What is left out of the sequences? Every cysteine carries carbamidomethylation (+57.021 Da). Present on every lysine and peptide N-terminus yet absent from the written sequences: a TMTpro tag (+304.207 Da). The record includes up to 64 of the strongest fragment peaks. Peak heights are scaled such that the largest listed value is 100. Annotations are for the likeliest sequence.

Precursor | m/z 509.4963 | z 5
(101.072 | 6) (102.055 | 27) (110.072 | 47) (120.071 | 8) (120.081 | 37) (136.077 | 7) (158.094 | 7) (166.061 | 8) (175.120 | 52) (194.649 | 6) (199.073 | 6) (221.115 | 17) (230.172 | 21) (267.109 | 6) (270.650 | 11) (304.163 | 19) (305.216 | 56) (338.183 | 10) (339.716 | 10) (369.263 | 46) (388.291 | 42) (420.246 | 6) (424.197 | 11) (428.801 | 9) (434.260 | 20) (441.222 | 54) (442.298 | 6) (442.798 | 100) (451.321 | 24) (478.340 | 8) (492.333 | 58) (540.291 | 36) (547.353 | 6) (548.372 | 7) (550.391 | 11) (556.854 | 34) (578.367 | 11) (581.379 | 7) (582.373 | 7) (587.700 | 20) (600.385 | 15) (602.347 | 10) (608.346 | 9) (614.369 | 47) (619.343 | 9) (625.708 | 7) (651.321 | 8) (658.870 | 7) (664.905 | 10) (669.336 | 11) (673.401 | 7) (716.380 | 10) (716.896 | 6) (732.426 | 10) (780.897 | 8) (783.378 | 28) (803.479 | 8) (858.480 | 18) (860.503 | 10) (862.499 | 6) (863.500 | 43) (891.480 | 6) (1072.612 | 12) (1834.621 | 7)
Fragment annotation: y1 +R (175.120), y2 +E (304.163), y3 +H (441.222), y3 2+ (221.115), y4 +V (540.291), y4 2+ (270.650), y5 +E (669.336), y6 +N (783.378), y7 2+ +K (608.346), y8 2+ +T (658.870), y9 2+ +D (716.380), y10 2+ +E (780.897), b1 2+ +K (369.263), b2 2+ +F (442.798), b3 2+ +V (492.333), b4 2+ +E (556.854), b5 2+ +D (614.369), b7 3+ +TK (587.700), b8 3+ +N (625.708), y1-NH3 (158.094), y3-NH3 (424.197), y5-H2O (651.321), internal-HE (267.109), internal-KN (547.353), E immonium (102.055), H immonium (110.072), F immonium (120.081), tag ion (305.216)
Putative peptide: KFVEDTKNEVHER, very high
Explained intensity: 65%
Bonds covered: 12 of 12
Source protein: Carbonyl reductase [NADPH] 3 (Cbr3, Q8K354)
Residues: 174-186
Organism: Mus musculus
Order not shown by the fragments: none

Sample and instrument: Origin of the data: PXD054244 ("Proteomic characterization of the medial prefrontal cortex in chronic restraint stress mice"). The sample derives from Mus musculus. Recorded for this sample: material: medial prefrontal cortex. Enzyme: trypsin. The experiment used Orbitrap Fusion Lumos as its mass spectrometer.